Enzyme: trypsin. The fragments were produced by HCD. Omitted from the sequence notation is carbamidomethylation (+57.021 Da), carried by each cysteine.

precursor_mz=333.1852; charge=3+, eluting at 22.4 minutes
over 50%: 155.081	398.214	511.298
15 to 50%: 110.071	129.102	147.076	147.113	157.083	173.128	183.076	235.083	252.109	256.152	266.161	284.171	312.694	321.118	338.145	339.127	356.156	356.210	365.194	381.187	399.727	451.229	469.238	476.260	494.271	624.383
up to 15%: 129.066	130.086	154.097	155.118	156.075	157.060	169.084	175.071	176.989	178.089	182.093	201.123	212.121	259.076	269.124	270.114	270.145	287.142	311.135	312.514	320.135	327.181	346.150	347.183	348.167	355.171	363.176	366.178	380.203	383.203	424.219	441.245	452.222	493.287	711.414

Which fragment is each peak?
147.113 = y1 +K, 284.171 = y2 +H, 398.214 = y3 +N, 511.298 = y4 +L, 256.152 = y4^2+, 624.383 = y5 +I, 312.694 = y5^2+, 711.414 = y6 +S, 356.210 = y6^2+, 399.727 = y7^2+ +S, 129.102 = y1-H2O, 130.086 = y1-NH3, 266.161 = y2-H2O, 380.203 = y3-H2O, 381.187 = y3-NH3, 493.287 = y4-H2O, 494.271 = y4-NH3, 182.093 = b2-H2O, 183.076 = b2-NH3, 269.124 = b3-H2O, 356.156 = b4-H2O, 469.238 = b5-H2O, 327.181 = precursor-H2O^3+, 147.076 = internal SS-CO, 157.060 = internal SS-H2O, 173.128 = internal SI-CO, 175.071 = internal SS, 201.123 = internal SI, 252.109 = internal NH, 365.194 = internal LNH, 110.071 = Imm-H

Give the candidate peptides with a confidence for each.
QASSILNHK
Posterior probability: 99%